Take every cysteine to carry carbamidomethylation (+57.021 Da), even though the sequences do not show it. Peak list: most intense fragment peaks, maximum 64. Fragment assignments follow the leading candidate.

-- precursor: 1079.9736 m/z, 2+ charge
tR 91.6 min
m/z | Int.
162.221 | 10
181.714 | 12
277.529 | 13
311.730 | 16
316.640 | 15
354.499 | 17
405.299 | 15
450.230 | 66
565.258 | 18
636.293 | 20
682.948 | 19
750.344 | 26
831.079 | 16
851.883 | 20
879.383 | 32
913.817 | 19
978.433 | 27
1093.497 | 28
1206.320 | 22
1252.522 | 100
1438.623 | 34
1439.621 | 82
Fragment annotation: 450.230 (y(4)), 565.258 (y(5) +D), 636.293 (y(6) +A), 750.344 (y(7) +N), 879.383 (y(8) +E), 978.433 (y(9) +V), 1252.522 (y(11) +CN), 1438.623 (y(13) +SV)
Peptide matches:
- IFDPTM[+15.9949]SVCNVENADSSTR (90%)
Formula: C87H139N25O35S2
Mass error: +0.9 ppm
Bonds covered: 8 of 18
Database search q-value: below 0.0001
Protein match: STOM (MEDL_37492, A0A8S3T114)
Taxon: Mytilus edulis

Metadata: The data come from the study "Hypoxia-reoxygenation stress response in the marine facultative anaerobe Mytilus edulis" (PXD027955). The origin of the sample is Mytilus edulis. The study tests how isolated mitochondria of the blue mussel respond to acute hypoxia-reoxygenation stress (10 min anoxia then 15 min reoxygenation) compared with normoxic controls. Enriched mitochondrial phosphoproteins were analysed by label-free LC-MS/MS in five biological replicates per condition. Conditions of this sample: material: digestive gland mitochondria; extract: phosphoprotein enrichment; treatment: normoxic control. Proteins were digested with trypsin. Instrument | Q Exactive.